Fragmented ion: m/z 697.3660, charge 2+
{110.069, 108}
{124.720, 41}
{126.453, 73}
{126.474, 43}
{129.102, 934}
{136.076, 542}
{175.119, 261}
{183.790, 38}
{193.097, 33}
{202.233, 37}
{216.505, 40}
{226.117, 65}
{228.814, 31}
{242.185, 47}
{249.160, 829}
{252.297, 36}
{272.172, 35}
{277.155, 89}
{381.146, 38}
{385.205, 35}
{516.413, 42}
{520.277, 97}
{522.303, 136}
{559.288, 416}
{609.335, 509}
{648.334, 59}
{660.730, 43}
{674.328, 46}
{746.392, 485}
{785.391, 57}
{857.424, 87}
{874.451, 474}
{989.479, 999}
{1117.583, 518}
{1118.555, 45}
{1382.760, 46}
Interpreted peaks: 175.119 y_1; 522.303 y_4; 609.335 y_5; 746.392 y_6; 874.451 y_7; 989.479 y_8; 1117.583 y_9; 559.288 y_9++; 277.155 b_2; 520.277 b_4; 648.334 b_5; 785.391 b_6; 857.424 y_7-NH3; 249.160 a_2; 242.185 int. IK; 110.069 imm H; 136.076 imm Y
Candidate: YIKDQHSAYLR - 99%
Modifications: none; Chemical formula: C63H96N18O18; Calculated monoisotopic mass: 1392.7150 Da; Mass error: +1.8 ppm; Share of listed intensity explained: 77%; From protein: Septin-type G domain-containing protein (SMACR_07250, A0A8S8ZL70); Location: 118-128; Taxon: Sordaria macrospora; Measured neutral mass: 1392.717 Da

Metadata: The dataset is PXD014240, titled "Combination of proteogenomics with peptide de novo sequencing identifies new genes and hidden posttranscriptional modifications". Source organism: Sordaria macrospora. Proteins were digested with trypsin.